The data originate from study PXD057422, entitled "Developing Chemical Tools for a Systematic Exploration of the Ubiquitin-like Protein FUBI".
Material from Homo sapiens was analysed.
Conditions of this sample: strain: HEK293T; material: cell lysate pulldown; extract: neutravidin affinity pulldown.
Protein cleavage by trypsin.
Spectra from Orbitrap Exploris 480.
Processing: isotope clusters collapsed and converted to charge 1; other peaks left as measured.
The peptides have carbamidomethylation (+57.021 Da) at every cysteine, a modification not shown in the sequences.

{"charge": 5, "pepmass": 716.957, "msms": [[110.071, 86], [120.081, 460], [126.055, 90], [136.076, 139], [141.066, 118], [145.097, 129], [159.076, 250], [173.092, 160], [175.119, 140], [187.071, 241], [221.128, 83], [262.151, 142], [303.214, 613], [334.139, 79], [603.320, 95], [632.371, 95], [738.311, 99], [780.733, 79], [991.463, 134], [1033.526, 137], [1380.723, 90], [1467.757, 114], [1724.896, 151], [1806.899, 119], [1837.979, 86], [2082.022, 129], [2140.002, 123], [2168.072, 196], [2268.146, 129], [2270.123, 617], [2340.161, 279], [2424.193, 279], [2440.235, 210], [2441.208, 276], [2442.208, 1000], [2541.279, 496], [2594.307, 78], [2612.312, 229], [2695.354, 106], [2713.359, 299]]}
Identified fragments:
* 175.119 = y1+ +R
* 303.214 = y2+ +K
* 632.371 = y5+ +TIN(deam)
* 1033.526 = y9+
* 1380.723 = y12+ +PLH
* 1467.757 = y13+ +S
* 1724.896 = y15+ +KE
* 1837.979 = y16+ +I
* 2168.072 = y19+ +SNE
* 2340.161 = y21+ +AT
* 780.733 = y21+++
* 2441.208 = y22+ +T
* 187.071 = b2+ +GE
* 334.139 = b3+ +F
* 2424.193 = y22-NH3+
* 2594.307 = y24-NH3+
* 2695.354 = y25-NH3+
* 738.311 = b7-H2O+
* 159.076 = a2+
* 145.097 = internal TA-CO
* 173.092 = internal TA
* 110.071 = Imm-H
* 120.081 = Imm-F
* 136.076 = Imm-Y
What it could be:
#1 GEFTGTYITAVTATSNEIKESPLHGTQN(deam)TIN(deam)KR (confidence 0.60)
#2 GEFTGTYITAVTATSNEIKESPLHGTQ(deam)NTIN(deam)KR (confidence 0.30)
Protein: Avidin (AVD, P02701); Residues: 51-83; Protein's organism: Gallus gallus; Measured neutral mass: 3579.749 Da